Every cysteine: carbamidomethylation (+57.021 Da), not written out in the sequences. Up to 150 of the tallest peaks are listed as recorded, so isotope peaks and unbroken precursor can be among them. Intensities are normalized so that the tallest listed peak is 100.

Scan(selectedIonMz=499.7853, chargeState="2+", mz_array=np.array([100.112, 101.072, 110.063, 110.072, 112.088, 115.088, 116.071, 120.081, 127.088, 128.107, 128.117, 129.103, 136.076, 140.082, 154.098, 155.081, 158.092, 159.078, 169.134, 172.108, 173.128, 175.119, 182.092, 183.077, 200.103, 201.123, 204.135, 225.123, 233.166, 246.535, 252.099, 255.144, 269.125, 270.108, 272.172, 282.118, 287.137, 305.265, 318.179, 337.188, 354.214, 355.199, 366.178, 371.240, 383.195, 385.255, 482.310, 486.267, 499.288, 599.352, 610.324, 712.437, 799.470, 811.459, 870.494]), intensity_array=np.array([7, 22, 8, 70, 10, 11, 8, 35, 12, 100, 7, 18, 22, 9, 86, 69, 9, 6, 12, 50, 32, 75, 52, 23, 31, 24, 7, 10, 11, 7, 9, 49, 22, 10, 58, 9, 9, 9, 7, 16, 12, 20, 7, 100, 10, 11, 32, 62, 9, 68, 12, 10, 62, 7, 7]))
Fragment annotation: 175.12: y1 +R, 272.17: y2 +P, 371.24: y3 +V, 486.27: y4 +D, 599.35: y5 +L, 712.44: y6 +L, 799.47: y7 +S, 200.10: b2 +QA, 287.14: b3 +S, 158.09: y1-NH3, 255.14: y2-NH3, 354.21: y3-NH3, 182.09: b2-H2O, 183.08: b2-NH3, 269.13: b3-H2O, 270.11: b3-NH3, 383.20: b4-NH3, 610.32: b6-H2O, 101.07: a1, 172.11: a2, 159.08: int(AS), 173.13: int(SL-CO), 201.12: int(SL), 112.09: imm(R-NH3)
ID: QASLLDVPR, 0.99
Calculated mass: 997.5556 Da
Precursor mass error: +0.4 ppm
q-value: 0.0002
Order not shown by the fragments: Q1-A2

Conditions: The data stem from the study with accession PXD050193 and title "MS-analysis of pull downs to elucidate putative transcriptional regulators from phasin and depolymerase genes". The analysed material came from Cupriavidus necator H16. Recorded for this sample: strain: Re2058/pCB113 (derived from H16); material: promoter pull-down eluate from crude protein extract; medium: mineral salts medium with canola oil and urea; treatment: promoter DNA pull-down. Enzymatic digestion was performed using trypsin. Measurements were performed with Q Exactive HF as the instrument. Note that fragments of known charge are reported as if singly charged.